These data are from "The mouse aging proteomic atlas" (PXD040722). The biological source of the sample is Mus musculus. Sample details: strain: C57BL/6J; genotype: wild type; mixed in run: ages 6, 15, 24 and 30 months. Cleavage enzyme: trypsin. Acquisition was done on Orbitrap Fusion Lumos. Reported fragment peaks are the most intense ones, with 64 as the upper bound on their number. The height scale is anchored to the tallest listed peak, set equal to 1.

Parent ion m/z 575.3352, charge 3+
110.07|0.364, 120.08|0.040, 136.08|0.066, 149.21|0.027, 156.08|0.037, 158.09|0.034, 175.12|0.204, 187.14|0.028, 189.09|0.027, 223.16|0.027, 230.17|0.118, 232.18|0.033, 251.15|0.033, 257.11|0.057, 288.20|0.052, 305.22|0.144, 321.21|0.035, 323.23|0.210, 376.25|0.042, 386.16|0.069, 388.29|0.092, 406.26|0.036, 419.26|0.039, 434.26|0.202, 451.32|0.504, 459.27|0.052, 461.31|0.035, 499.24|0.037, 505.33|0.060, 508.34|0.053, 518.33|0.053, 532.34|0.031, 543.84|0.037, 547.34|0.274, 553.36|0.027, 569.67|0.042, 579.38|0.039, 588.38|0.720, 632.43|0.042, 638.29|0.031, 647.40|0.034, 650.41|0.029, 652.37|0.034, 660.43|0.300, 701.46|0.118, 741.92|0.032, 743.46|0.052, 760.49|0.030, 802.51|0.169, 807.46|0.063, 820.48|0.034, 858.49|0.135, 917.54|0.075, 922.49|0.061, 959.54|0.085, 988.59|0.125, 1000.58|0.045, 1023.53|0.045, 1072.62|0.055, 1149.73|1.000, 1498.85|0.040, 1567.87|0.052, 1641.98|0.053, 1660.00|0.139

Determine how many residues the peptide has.
Length: 9 residues.

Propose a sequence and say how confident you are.
[TMTpro]-EILM[Oxidation]N[Deamidated]TLHK[TMTpro]
Posterior probability: 99%

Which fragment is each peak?
y1 451.32
y2 588.38
y3 701.46
y4 802.51
y5 917.54
y5 2+ 459.27
b1 434.26
b2 547.34
b3 660.43
b4 807.46
b5 922.49
b6 1023.53
y6-CH4SO 1000.58
b4-CH4SO 743.46
b5-CH4SO 858.49
b6-CH4SO 959.54
b7-CH4SO 1072.62
a1 406.26
a3 632.43
internal-LH-CO 223.16
internal-LH 251.15
imm. H 110.07
cleaved tag 305.22

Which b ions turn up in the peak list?
b1, b2, b3, b4, b5 and b6.

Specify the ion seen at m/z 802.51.
m/z 802.51 is identified as y4, representing the last 4 residues (TLHK), charge 1+.